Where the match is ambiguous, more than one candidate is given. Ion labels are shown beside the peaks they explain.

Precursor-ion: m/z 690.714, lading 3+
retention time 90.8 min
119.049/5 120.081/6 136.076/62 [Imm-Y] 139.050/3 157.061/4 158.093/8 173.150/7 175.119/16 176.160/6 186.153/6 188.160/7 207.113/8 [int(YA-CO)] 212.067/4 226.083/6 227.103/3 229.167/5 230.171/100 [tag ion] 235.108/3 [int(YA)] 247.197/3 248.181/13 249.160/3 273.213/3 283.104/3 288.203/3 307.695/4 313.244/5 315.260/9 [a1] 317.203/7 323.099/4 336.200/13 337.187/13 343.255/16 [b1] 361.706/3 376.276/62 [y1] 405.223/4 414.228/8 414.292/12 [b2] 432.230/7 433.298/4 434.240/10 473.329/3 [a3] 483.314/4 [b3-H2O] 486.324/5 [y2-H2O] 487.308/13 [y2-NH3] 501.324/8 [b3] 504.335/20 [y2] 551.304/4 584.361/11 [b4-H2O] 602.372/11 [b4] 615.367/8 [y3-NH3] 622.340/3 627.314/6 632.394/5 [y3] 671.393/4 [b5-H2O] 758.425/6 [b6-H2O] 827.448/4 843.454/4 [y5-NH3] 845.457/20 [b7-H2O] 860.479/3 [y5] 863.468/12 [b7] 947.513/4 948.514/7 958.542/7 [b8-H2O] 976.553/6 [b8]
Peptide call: (+229.16)-LASTSSSLYANNQQK(+229.16) (secure)
Modifications: a TMT 6/10/11-plex tag on the N-terminus and a TMT 6/10/11-plex tag on K15
Formula: C83[13C]8H150N22[15N]2O30
Explained intensity: 65%
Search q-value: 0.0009
Measured neutral mass: 2069.120 Da

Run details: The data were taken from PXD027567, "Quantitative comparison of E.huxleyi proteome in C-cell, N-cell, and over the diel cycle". Sample organism: Emiliania huxleyi. The peptides result from digestion with trypsin. MS2 spectra: HCD, acquired on Q Exactive HF.